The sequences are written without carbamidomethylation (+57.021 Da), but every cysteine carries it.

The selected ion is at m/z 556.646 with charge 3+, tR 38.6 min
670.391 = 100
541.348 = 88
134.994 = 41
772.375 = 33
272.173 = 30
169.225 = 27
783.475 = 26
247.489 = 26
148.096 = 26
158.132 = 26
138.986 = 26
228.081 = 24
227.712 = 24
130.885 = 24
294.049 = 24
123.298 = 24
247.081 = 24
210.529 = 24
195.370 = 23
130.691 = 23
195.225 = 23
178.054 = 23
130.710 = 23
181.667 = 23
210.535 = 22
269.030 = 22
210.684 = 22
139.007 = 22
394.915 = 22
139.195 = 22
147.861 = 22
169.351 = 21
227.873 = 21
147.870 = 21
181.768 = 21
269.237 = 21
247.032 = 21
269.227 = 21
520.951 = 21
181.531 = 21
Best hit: SEAEIIEIIEGVIPR (prob. 0.90)
Chemical formula: C74H126N18O25 | Matched intensity: 25% | Cleavages seen: 5 of 14 | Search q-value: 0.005 | Residues the ladder does not order: S1-E7, G11-I13, P14-R15
Fragment annotation:
272.173: y2
541.348: y5
670.391: y6
772.375: b7
783.475: y7

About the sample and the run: Organism: Candidatus Kuenenia stuttgartensis. Protease used: trypsin. Setup: Orbitrap Fusion, HCD.